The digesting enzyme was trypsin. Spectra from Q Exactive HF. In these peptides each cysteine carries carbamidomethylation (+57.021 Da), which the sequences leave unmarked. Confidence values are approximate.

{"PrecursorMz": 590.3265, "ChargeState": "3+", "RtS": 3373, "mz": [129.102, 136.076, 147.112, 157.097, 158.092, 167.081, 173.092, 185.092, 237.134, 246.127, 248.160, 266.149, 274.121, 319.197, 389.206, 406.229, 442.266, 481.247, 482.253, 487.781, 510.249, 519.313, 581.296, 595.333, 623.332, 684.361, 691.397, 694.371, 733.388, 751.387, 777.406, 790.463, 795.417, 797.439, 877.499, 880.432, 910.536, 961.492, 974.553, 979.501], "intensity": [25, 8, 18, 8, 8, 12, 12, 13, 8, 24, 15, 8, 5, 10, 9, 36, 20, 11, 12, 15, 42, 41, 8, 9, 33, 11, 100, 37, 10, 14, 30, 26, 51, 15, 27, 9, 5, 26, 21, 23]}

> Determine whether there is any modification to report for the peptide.
No modifications to list.

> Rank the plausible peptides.
CIVHIATPSVTAISATK
ID confidence: 99%

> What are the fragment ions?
{"691.397": "y7", "795.417": "b7", "510.249": "b4", "519.313": "y5", "694.371": "b6", "406.229": "y4", "623.332": "b5", "777.406": "b7-H2O", "877.499": "y9", "790.463": "y8", "961.492": "b9-H2O", "129.102": "y1-H2O", "246.127": "a2", "979.501": "b9", "974.553": "y10", "147.112": "y1", "487.781": "y10 2+", "248.160": "y2", "185.092": "internal-PS", "167.081": "internal-PS-H2O", "173.092": "internal-AT", "482.253": "a4", "481.247": "b9-H2O 2+", "319.197": "y3", "389.206": "y4-NH3", "237.134": "internal-VH", "157.097": "internal-PS-CO", "274.121": "b2"}

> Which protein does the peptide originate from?
Class II aldolase/adducin N-terminal domain-containing protein (A0A7M7QRK8), residues 256 to 272; the same sequence is also encoded elsewhere (other genes: 13).

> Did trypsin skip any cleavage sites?
None.

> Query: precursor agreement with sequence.
Taking 590.3257 as the calculated m/z, the error equals +1.3 ppm.